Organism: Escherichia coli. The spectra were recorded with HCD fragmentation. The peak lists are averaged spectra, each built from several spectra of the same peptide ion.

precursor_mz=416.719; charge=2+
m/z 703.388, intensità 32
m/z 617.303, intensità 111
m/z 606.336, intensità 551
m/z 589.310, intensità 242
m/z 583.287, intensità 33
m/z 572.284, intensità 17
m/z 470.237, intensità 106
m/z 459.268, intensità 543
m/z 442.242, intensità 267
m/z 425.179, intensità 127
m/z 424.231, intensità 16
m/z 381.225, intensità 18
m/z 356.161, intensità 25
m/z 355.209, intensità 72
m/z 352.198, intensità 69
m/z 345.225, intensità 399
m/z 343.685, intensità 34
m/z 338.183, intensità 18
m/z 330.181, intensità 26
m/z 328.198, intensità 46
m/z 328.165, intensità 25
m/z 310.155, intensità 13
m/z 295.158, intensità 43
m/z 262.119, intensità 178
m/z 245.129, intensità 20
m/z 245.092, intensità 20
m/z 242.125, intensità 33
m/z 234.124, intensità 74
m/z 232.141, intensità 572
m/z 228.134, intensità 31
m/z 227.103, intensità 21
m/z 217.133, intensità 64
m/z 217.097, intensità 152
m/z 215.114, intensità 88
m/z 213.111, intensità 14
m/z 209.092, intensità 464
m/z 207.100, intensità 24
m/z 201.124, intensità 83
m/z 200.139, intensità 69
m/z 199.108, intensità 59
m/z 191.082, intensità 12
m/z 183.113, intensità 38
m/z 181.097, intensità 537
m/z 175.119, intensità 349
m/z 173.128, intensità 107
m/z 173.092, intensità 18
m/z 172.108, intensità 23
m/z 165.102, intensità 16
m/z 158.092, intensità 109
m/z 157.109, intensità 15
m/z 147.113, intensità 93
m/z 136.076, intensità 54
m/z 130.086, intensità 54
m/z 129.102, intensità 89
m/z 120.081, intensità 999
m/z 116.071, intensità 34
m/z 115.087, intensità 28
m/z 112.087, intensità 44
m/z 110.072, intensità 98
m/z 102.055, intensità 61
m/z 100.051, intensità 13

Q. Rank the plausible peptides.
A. EPFNLGR
ID confidence: firm

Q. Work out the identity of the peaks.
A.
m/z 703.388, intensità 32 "y6"
m/z 617.303, intensità 111 "n/a"
m/z 606.336, intensità 551 "y5"
m/z 589.310, intensità 242 "y5-NH3"
m/z 583.287, intensità 33 "b5-H2O"
m/z 572.284, intensità 17 "n/a"
m/z 470.237, intensità 106 "n/a"
m/z 459.268, intensità 543 "y4"
m/z 442.242, intensità 267 "y4-NH3"
m/z 425.179, intensità 127 "n/a"
m/z 424.231, intensità 16 "n/a"
m/z 381.225, intensità 18 "n/a"
m/z 356.161, intensità 25 "b3-H2O"
m/z 355.209, intensità 72 "n/a"
m/z 352.198, intensità 69 "y6^2+"
m/z 345.225, intensità 399 "y3"
m/z 343.685, intensità 34 "y6-NH3^2+"
m/z 338.183, intensità 18 "n/a"
m/z 330.181, intensità 26 "n/a"
m/z 328.198, intensità 46 "y3-NH3"
m/z 328.165, intensità 25 "n/a"
m/z 310.155, intensità 13 "n/a"
m/z 295.158, intensità 43 "y5-NH3^2+"
m/z 262.119, intensità 178 "internal FN"
m/z 245.129, intensità 20 "internal PF"
m/z 245.092, intensità 20 "n/a"
m/z 242.125, intensità 33 "n/a"
m/z 234.124, intensità 74 "internal FN-CO"
m/z 232.141, intensità 572 "y2"
m/z 228.134, intensità 31 "internal NL"
m/z 227.103, intensità 21 "b2"
m/z 217.133, intensità 64 "internal PF-CO"
m/z 217.097, intensità 152 "n/a"
m/z 215.114, intensità 88 "y2-NH3"
m/z 213.111, intensità 14 "n/a"
m/z 209.092, intensità 464 "b2-H2O"
m/z 207.100, intensità 24 "n/a"
m/z 201.124, intensità 83 "n/a"
m/z 200.139, intensità 69 "internal NL-CO"
m/z 199.108, intensità 59 "a2"
m/z 191.082, intensità 12 "n/a"
m/z 183.113, intensità 38 "n/a"
m/z 181.097, intensità 537 "n/a"
m/z 175.119, intensità 349 "y1"
m/z 173.128, intensità 107 "n/a"
m/z 173.092, intensità 18 "n/a"
m/z 172.108, intensità 23 "n/a"
m/z 165.102, intensità 16 "n/a"
m/z 158.092, intensità 109 "y1-NH3"
m/z 157.109, intensità 15 "y1-H2O"
m/z 147.113, intensità 93 "n/a"
m/z 136.076, intensità 54 "n/a"
m/z 130.086, intensità 54 "n/a"
m/z 129.102, intensità 89 "n/a"
m/z 120.081, intensità 999 "imm(F)"
m/z 116.071, intensità 34 "n/a"
m/z 115.087, intensità 28 "n/a"
m/z 112.087, intensità 44 "imm(R-NH3)"
m/z 110.072, intensità 98 "n/a"
m/z 102.055, intensità 61 "a1"
m/z 100.051, intensità 13 "n/a"